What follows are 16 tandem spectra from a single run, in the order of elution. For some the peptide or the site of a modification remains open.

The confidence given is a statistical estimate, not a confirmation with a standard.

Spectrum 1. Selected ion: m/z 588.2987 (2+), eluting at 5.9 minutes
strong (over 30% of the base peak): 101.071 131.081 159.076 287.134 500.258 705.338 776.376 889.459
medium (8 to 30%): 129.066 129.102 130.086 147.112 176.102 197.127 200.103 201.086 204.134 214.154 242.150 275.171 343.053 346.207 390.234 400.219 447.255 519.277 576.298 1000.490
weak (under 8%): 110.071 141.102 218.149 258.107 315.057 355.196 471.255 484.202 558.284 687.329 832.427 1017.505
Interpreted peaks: -
Putative peptide: unidentified

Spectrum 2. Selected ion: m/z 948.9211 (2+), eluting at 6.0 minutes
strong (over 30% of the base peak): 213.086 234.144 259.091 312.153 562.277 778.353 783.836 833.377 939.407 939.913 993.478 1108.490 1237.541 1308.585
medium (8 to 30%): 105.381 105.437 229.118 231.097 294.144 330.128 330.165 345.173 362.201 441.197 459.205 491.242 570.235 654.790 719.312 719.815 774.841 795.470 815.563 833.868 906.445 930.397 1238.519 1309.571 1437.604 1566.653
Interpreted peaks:
234.14 y2 +SK
362.20 y3 +Q
491.24 y4 +E
562.28 y5 +A
778.35 y7 +SE
906.45 y8 +K
993.48 y9 +S
1108.49 y10 +D
1237.54 y11 +E
1308.59 y12 +A
654.79 y12 2+
1437.60 y13 +E
719.31 y13 2+
1566.65 y14 +E
783.84 y14 2+
833.38 y15 2+ +V
231.10 b2 +ET
330.17 b3 +V
459.21 b4 +E
345.17 y3-NH3
774.84 y14-H2O 2+
213.09 b2-H2O
312.15 b3-H2O
441.20 b4-H2O
570.24 b5-H2O
939.41 precursor-H2O 2+
939.91 precursor-NH3 2+
229.12 internal VE
259.09 internal EE
330.13 internal EEA
719.82 y13 2+ 13C
Putative peptide: ETVEEAEDSKSEAEQSK at M+1
ID confidence: 99%

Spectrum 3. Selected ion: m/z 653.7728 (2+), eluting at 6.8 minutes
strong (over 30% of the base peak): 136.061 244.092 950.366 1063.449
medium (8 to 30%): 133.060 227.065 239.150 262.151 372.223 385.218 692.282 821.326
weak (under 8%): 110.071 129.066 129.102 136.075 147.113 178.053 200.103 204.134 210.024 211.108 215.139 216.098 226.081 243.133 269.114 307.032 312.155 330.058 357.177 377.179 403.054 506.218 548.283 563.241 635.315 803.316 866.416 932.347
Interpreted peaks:
262.15 y2 +SR
377.18 y3 +D
506.22 y4 +E
692.28 y5 +E(+57.02)
821.33 y6 +E
950.37 y7 +E
1063.45 y8 +L
244.09 b2 +DQ
357.18 b3 +L
803.32 y6-H2O
932.35 y7-H2O
226.08 b2-H2O
227.07 b2-NH3
216.10 a2
215.14 internal LE-CO
243.13 internal LE
Putative peptide: DQLEEE(+57.02)EDSR
ID confidence: 50%
Alternative assignments: DQLEEEE(+57.02)DSR [20%]
Too few site-determining ions to place the modification firmly.

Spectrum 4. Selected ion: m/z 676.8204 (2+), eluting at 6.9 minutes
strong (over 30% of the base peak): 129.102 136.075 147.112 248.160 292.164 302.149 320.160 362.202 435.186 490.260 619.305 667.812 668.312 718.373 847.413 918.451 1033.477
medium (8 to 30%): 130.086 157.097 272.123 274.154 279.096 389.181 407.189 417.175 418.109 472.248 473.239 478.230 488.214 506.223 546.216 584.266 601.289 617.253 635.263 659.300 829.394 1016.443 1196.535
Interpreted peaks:
147.11 y1 +K
248.16 y2 +T
362.20 y3 +N
490.26 y4 +Q
619.31 y5 +E
718.37 y6 +V
847.41 y7 +E
918.45 y8 +A
1033.48 y9 +D
1196.54 y10 +Y
157.10 b1 +(+27.99)-K
320.16 b2 +Y
435.19 b3 +D
506.22 b4 +A
635.26 b5 +E
130.09 y1-NH3
472.25 y4-H2O
473.24 y4-NH3
601.29 y5-H2O
1016.44 y9-NH3
302.15 b2-H2O
417.18 b3-H2O
488.21 b4-H2O
617.25 b5-H2O
129.10 a1
292.16 a2
407.19 a3
478.23 a4
667.81 precursor-H2O 2+
279.10 internal YD
136.08 immonium Y
668.31 precursor-H2O 2+ 13C
Putative peptide: (+27.99)-KYDAEVEQNTK
ID confidence: 90%

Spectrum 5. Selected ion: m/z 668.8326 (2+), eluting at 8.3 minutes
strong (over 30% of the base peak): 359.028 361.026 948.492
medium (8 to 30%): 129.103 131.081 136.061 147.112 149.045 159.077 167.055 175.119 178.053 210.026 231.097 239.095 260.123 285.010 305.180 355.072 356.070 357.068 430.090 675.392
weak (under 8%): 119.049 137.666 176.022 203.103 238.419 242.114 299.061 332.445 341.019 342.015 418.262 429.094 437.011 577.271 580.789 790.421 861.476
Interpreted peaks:
147.11 y1 +K
305.18 y3 +SA
418.26 y4 +I
675.39 y7 +SVA
790.42 y8 +S(+27.99)
861.48 y9 +A
948.49 y10 +S
159.08 b2 +SA
260.12 b3 +T
129.10 y1-H2O
580.79 y12-H2O 2+
242.11 b3-H2O
131.08 a2
Putative peptide: SATESAS(+27.99)SVAISAK
ID confidence: 75%
Alternative assignments: SATESASS(+27.99)VAISAK [15%]
Too few site-determining ions to place the modification firmly.

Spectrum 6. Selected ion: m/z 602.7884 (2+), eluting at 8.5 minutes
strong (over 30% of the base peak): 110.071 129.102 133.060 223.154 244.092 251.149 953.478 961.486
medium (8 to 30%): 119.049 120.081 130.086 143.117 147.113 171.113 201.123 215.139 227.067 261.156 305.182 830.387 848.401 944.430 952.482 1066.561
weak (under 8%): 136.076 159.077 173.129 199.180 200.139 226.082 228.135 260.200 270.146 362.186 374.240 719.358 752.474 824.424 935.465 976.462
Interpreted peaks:
147.11 y1 +K
305.18 y3 +AS
719.36 y6 +E(+57.02)EV
848.40 y7 +E
961.49 y8 +I
244.09 b2 +DQ
129.10 y1-H2O
130.09 y1-NH3
830.39 y7-H2O
226.08 b2-H2O
227.07 b2-NH3
Putative peptide: DQIEE(+57.02)EVASK
ID confidence: 35%
Alternative assignments: DQIEEE(+57.02)VASK [35%]
Too few site-determining ions to place the modification firmly.

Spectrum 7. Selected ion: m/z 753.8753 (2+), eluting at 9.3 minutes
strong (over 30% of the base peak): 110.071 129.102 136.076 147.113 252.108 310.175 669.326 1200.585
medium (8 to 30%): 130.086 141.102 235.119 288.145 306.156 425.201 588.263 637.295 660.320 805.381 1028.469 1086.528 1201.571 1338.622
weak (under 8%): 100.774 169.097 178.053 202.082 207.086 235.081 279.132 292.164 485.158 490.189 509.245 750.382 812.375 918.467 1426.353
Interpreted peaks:
147.11 y1 +K
310.18 y2 +Y
425.20 y3 +D
588.26 y4 +Y
1086.53 y9
1200.59 y10 +N
669.33 y11 2+ +H
169.10 b2 +AP
306.16 b3 +H
805.38 b8
918.47 b9 +I
129.10 y1-H2O
130.09 y1-NH3
292.16 y2-H2O
812.38 y6-NH3
288.15 b3-H2O
141.10 a2
202.08 internal NS
235.12 internal PH
252.11 internal HN
110.07 immonium H
136.08 immonium Y
Putative peptide: APHNSAVQIYDYK at M+1
ID confidence: 99%

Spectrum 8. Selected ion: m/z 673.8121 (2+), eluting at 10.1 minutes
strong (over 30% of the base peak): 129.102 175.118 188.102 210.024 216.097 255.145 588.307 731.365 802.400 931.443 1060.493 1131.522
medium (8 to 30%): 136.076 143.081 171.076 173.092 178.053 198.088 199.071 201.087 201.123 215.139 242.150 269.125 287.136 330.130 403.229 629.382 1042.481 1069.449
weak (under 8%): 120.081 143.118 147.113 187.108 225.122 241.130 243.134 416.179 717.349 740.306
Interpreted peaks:
175.12 y1 +R
403.23 y3 +LD
588.31 y5 +GQ
731.37 y6 +E(+14.02)
802.40 y7 +A
931.44 y8 +E
1060.49 y9 +E
1131.52 y10 +A
216.10 b2 +NT
287.14 b3 +A
416.18 b4 +E
1042.48 y9-H2O
198.09 b2-H2O
199.07 b2-NH3
269.13 b3-H2O
188.10 a2
173.09 internal TA
201.09 internal AE
242.15 internal QL
330.13 internal AEE
Putative peptide: NTAEEAE(+14.02)GQLDR
ID confidence: 90%

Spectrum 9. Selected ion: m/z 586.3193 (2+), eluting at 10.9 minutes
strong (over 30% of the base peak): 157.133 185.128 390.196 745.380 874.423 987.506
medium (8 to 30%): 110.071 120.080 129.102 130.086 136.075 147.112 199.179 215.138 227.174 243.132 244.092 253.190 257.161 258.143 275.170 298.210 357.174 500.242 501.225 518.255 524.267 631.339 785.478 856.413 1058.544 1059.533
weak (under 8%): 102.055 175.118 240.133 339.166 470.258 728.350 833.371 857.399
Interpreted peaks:
147.11 y1 +K
275.17 y2 +Q
390.20 y3 +N(+0.98)
518.26 y4 +Q
631.34 y5 +L
745.38 y6 +N
874.42 y7 +E
987.51 y8 +L
1058.54 y9 +A
185.13 b2 +LA
298.21 b3 +L
129.10 y1-H2O
130.09 y1-NH3
257.16 y2-H2O
258.14 y2-NH3
500.24 y4-H2O
501.23 y4-NH3
728.35 y6-NH3
856.41 y7-H2O
857.40 y7-NH3
524.27 b5-NH3
157.13 a2
215.14 internal LE-CO
243.13 internal LE
244.09 internal EN
339.17 internal LEN-H2O
357.17 internal LEN
470.26 internal LENL
102.06 immonium E
Putative peptide: LALENLQN(+0.98)QK
ID confidence: 98%

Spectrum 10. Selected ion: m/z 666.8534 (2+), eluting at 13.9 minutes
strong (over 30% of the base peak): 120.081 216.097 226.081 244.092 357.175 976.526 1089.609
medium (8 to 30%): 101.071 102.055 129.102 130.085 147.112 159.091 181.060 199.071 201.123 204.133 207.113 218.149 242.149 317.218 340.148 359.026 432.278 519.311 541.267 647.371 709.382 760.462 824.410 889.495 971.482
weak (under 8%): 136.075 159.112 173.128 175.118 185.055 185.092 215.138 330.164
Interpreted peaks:
147.11 y1 +K
218.15 y2 +A
432.28 y4 +TI
519.31 y5 +S
647.37 y6 +Q
889.50 y8 +EL
976.53 y9 +S
1089.61 y10 +I
244.09 b2 +NQ(+0.98)
357.18 b3 +I
129.10 y1-H2O
130.09 y1-NH3
201.12 y2-NH3
226.08 b2-H2O
340.15 b3-NH3
216.10 a2
215.14 internal TI
242.15 internal LQ
330.16 internal Q(+0.98)IS
101.07 immonium Q
102.06 immonium E
Putative peptide: NQ(+0.98)ISELQSTIAK
ID confidence: 55%
Alternative assignments: N(+0.98)QISELQSTIAK [45%]
Too few site-determining ions to place the modification firmly.

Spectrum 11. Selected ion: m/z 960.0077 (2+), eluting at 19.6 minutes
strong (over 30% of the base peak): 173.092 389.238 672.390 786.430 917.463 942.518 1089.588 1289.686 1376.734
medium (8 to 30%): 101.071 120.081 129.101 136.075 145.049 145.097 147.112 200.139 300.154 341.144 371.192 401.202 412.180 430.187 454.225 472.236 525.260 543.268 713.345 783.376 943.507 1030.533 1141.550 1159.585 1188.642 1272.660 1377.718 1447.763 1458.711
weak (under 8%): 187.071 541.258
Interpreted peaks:
147.11 y1 +K
389.24 y3 +LE
672.39 y6 +PSV
786.43 y7 +N
942.52 y9 +GV
1089.59 y10 +F
1188.64 y11 +V
1289.69 y12 +T
1376.73 y13 +S
1447.76 y14 +A
173.09 b2 +TA
401.20 b4 +LN(+0.98)
472.24 b5 +A
543.27 b6 +A
129.10 y1-H2O
1272.66 y12-NH3
454.23 b5-H2O
525.26 b6-H2O
713.35 b8-H2O
145.10 a2
187.07 internal N(+0.98)A
300.15 internal ALN(+0.98)
371.19 internal ALN(+0.98)A
120.08 immonium F
Putative peptide: TALN(+0.98)AASTVFGVNPSVLEK
ID confidence: 98%

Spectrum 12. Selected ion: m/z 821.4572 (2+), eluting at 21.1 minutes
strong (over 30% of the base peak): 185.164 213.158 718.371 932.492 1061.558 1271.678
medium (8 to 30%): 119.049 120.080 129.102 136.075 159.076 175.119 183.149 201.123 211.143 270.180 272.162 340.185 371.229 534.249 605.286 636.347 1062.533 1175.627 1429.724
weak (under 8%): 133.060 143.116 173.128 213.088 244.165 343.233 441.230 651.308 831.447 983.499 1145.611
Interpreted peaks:
175.12 y1 +R
534.25 y4 +TE(+14.02)D
605.29 y5 +A
718.37 y6 +I
831.45 y7 +I
932.49 y8 +T
1061.56 y9 +E
1271.68 y11 +PI
636.35 y11 2+
213.16 b2 +VL
270.18 b3 +G
371.23 b4 +T
185.16 a2
343.23 a4
159.08 internal GT
183.15 internal PI-CO
211.14 internal PI
340.19 internal PIE
441.23 internal TPIE
Putative peptide: VLGTPIETIIATE(+14.02)DR
ID confidence: 85%

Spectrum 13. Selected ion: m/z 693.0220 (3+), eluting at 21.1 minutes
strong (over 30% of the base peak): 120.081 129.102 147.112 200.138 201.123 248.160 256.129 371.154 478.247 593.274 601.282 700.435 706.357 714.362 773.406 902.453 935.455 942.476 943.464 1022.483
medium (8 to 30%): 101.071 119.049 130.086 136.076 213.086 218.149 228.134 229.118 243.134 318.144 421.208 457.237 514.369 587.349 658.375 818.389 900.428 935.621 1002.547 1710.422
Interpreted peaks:
147.11 y1 +K
248.16 y2 +T
478.25 y4 +TE
593.27 y5 +D
706.36 y6 +L
935.46 y8 +TQ
1022.48 y9 +S
601.28 b5
714.36 b6 +I
942.48 b8 +ID
130.09 y1-NH3
129.10 a1
201.12 internal LS
229.12 internal DI
243.13 internal LE
101.07 immonium Q
Putative peptide: (+27.99)-KLESDIIDLSTQLDTETK
ID confidence: 45%
Alternative assignments: KLES(+27.99)DIIDLSTQLDTETK [30%]
Too few site-determining ions to place the modification firmly.

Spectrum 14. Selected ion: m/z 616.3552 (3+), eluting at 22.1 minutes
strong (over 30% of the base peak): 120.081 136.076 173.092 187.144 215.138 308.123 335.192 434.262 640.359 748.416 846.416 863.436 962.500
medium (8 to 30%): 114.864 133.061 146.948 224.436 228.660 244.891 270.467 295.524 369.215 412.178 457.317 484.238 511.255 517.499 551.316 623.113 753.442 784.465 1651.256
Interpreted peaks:
335.19 y3 +TSK
434.26 y4 +V
748.42 y7 +NSI
863.44 y8 +D
962.50 y9 +V
173.09 b2 +TA
846.42 y8-NH3
369.22 b4-H2O
640.36 b7-H2O
753.44 b8-H2O
Putative peptide: TATLLASLLVDNSIVTSK at M+1
ID confidence: 90%

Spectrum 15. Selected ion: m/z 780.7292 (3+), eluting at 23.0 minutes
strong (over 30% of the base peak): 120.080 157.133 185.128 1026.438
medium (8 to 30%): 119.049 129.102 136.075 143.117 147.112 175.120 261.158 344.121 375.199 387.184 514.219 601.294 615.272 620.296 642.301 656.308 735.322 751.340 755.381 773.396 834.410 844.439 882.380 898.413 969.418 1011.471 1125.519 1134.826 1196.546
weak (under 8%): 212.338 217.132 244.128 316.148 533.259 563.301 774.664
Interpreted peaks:
147.11 y1 +K
261.16 y2 +N
375.20 y3 +N
533.26 y5 +SA
620.30 y6 +S
735.32 y7 +D
882.38 y8 +F
969.42 y9 +S
1026.44 y10 +G
1125.52 y11 +V
1196.55 y12 +A
185.13 b2 +AI
387.18 b4 +SD
773.40 b8
844.44 b9 +A
129.10 y1-H2O
244.13 y2-NH3
656.31 b7-H2O
755.38 b8-H2O
157.13 a2
316.15 internal ISD
120.08 immonium F
Putative peptide: AISDLSSVALSVAVGSFDSSANNK at M+1
ID confidence: 99%

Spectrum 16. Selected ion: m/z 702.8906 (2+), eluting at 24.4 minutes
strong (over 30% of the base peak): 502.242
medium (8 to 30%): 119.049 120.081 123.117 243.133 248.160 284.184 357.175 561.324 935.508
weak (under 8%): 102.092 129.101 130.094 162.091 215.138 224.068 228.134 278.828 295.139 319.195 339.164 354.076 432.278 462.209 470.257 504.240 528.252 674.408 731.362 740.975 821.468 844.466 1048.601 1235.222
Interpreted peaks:
248.16 y2 +TK
319.20 y3 +A
432.28 y4 +L
561.32 y5 +E
674.41 y6 +I
821.47 y7 +F
935.51 y8 +N
1048.60 y9 +I
243.13 b2 +(+27.99)-TL
357.18 b3 +N
470.26 b4 +I
731.36 b6 +NF
844.47 b7 +I
129.10 y1-H2O
339.16 b3-H2O
215.14 a2
228.13 internal LN
504.24 internal NFIE
120.08 immonium F
Putative peptide: (+27.99)-TLNINFIELATK
ID confidence: 70%
Alternative assignments: T(+27.99)LNINFIELATK [15%]
Too few site-determining ions to place the modification firmly.

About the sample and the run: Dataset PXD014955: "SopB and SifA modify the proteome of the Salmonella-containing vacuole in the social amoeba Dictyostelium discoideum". Species in the dataset: Dictyostelium discoideum and Salmonella enterica subsp. enterica serovar Typhimurium str. 14028S. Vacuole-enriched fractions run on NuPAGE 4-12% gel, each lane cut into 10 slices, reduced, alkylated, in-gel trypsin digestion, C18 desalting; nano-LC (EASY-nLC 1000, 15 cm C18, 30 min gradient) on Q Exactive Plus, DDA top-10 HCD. Experimental condition: fraction: gel slice 2. Cleavage enzyme: trypsin. Fragmentation used: HCD.